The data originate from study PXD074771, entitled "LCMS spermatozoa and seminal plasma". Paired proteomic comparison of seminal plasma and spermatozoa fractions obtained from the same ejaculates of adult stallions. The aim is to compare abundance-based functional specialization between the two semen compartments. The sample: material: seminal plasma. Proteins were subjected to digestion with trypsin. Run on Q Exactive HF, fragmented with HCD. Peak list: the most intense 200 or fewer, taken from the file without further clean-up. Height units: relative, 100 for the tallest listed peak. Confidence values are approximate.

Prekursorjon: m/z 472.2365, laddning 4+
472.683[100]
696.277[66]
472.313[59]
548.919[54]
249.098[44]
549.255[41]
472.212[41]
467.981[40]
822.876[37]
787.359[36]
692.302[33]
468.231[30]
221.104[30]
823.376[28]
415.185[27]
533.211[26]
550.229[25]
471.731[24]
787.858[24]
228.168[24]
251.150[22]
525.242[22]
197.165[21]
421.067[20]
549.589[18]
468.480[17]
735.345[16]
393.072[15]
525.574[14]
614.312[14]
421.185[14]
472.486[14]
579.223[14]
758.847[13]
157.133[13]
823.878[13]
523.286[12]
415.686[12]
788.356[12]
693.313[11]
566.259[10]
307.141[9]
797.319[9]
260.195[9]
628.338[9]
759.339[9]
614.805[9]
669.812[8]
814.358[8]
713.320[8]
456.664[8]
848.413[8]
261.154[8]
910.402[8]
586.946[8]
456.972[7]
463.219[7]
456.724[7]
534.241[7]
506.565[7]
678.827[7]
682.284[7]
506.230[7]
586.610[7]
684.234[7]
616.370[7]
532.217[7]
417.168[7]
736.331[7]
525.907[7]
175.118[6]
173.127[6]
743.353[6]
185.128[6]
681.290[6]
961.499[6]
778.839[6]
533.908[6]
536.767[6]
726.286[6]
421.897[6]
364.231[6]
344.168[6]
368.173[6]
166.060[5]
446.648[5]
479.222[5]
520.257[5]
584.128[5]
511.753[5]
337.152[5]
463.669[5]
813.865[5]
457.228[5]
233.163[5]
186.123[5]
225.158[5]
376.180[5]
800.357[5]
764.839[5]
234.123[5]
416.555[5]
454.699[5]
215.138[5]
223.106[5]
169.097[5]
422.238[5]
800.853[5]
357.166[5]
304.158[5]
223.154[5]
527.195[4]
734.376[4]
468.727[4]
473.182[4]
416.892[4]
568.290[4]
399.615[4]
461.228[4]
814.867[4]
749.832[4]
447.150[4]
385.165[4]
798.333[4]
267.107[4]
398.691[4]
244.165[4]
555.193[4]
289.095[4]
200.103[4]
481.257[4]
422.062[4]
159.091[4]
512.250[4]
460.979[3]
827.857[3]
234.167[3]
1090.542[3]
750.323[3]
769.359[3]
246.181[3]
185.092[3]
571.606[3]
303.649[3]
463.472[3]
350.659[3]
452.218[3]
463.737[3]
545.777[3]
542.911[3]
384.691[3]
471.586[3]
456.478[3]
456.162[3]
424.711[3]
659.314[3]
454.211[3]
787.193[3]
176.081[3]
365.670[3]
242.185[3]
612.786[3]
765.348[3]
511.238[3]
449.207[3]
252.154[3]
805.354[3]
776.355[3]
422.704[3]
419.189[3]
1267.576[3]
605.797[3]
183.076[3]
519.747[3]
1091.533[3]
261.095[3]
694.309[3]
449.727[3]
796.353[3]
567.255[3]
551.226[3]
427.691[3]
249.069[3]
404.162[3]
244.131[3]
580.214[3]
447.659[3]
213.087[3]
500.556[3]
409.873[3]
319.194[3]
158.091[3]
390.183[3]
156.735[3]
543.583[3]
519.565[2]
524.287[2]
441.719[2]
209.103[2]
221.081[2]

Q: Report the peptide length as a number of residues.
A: Its length is 15 residues.

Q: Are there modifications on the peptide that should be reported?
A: Yes - carbamidomethylation on C5, carbamidomethylation on K11 and carbamidomethylation on C14.

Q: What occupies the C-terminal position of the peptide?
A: K, lysine.

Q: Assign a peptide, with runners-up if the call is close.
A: KIAGC[Carbamidomethyl]EHELLK[Carbamidomethyl]ENC[Carbamidomethyl]K, highly likely

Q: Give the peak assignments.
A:
y2: 307.141
y3: 421.185
y4: 550.229
y5: 735.345
y5 2+: 368.173
y6: 848.413
y6 2+: 424.711
y7: 961.499
y7 2+: 481.257
y8: 1090.542
y8 2+: 545.777
y9 2+: 614.312
y9 3+: 409.873
y10 2+: 678.827
y11 2+: 758.847
y11 3+: 506.230
y12 2+: 787.359
y12 3+: 525.242
y13 2+: 822.876
y13 3+: 548.919
y14 3+: 586.610
b2: 242.185
b6: 659.314
b7 2+: 398.691
b8 2+: 463.219
b9 2+: 519.747
y3-NH3: 404.162
y4-H2O: 532.217
y4-NH3: 533.211
y4-NH3 2+: 267.107
y8-H2O 2+: 536.767
y9-NH3 2+: 605.797
y11-H2O 2+: 749.832
y11-NH3 2+: 750.323
y12-NH3 2+: 778.839
y13-H2O 2+: 813.865
y13-NH3 2+: 814.358
b2-NH3: 225.158
b7-NH3 2+: 390.183
b8-H2O 2+: 454.211
b8-NH3 2+: 454.699
b9-NH3 2+: 511.238
precursor-NH3 4+: 467.981
int AGC[Carbamidomethyl]: 289.095
precursor-NH3 4+ isotope: 468.231
precursor-NH3 4+ 2nd isotope: 468.480
precursor-NH3 4+ 3rd isotope: 468.727
y11 3+ isotope: 506.565
y12 3+ isotope: 525.574
y12 3+ 2nd isotope: 525.907
y13 3+ isotope: 549.255
y13 3+ 2nd isotope: 549.589
y14 3+ isotope: 586.946
y12 2+ isotope: 787.858
y12 2+ 2nd isotope: 788.356
y13-NH3 2+ isotope: 814.867
y13 2+ isotope: 823.376
y13 2+ 2nd isotope: 823.878

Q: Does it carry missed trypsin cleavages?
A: 1, after K1.